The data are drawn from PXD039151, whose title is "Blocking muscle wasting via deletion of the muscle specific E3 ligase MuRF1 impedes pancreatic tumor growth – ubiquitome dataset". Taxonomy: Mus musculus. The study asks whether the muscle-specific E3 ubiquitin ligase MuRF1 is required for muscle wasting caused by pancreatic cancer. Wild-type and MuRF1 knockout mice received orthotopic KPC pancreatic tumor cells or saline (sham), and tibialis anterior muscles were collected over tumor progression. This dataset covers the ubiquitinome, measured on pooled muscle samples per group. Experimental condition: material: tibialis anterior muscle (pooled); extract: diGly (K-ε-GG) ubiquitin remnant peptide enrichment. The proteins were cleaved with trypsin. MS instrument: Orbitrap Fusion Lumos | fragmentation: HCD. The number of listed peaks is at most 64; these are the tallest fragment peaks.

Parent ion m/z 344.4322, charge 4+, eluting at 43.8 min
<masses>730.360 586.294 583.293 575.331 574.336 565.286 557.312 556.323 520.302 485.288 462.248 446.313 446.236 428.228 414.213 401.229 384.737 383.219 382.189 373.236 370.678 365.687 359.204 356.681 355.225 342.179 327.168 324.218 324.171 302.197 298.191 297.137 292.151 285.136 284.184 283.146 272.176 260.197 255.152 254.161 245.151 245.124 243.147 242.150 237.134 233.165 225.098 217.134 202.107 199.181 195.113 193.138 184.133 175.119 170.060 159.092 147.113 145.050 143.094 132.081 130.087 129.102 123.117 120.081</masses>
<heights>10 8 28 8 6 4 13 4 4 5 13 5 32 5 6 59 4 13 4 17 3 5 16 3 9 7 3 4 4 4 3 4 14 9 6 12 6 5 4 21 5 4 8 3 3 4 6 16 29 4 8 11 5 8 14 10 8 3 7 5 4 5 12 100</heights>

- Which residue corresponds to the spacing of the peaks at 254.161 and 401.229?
  The difference is 147.068, which corresponds to phenylalanine (F), residue mass 147.068.

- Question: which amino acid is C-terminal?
  The residue is arginine (R).

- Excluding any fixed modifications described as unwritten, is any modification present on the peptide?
  No.

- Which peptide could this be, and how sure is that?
  RPFFPFHSPSR
Estimated confidence: almost certain, 99%

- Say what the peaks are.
  120.081 [imm. F] | 175.119 [y1] | 225.098 [int HS] | 237.134 [b2-NH3] | 245.124 [y2-NH3] | 254.161 [b2] | 283.146 [y5-H2O(2+)] | 285.136 [int FH] | 292.151 [y5(2+)] | 342.179 [y3-NH3] | 356.681 [y6-H2O(2+)] | 359.204 [y3] | 365.687 [y6(2+)] | 373.236 [a3] | 382.189 [int PFH] | 383.219 [b3-H2O] | 401.229 [b3] | 414.213 [y7(2+)] | 428.228 [y4-H2O] | 446.236 [y4] | 565.286 [y5-H2O] | 583.293 [y5] | 730.360 [y6]